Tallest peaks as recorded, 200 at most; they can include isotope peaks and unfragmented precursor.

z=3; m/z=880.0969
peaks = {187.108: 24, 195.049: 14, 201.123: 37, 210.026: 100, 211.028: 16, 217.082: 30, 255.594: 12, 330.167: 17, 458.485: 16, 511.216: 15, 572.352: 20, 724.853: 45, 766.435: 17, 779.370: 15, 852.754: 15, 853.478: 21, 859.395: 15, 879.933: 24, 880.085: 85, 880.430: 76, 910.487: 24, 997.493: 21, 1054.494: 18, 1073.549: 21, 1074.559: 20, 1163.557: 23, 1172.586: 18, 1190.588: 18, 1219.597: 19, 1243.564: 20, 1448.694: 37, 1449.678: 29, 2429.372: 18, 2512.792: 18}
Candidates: {"SLIDESTGKSATPYDYGSGHLNLGR": "90%"}
Explained intensity: 36%; Bonds covered: 7 of 24; Organism: Arabidopsis thaliana
What each peak is: 201.123 -> b2, 217.082 -> int. ES, 572.352 -> y5, 724.853 -> y13 2+, 766.435 -> y7, 910.487 -> y9, 997.493 -> y19 2+, 1073.549 -> y10, 1074.559 -> y10 isotope, 1172.586 -> b12-H2O, 1190.588 -> b12, 1219.597 -> y23 2+, 1448.694 -> y13

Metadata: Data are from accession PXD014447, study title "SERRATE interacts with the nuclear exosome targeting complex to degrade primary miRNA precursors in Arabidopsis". Biological source: Arabidopsis thaliana. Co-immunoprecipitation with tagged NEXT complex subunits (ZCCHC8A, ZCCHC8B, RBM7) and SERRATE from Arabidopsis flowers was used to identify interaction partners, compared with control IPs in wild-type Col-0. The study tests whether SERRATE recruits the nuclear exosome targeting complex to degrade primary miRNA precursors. The digesting enzyme was trypsin. Measured on Q Exactive.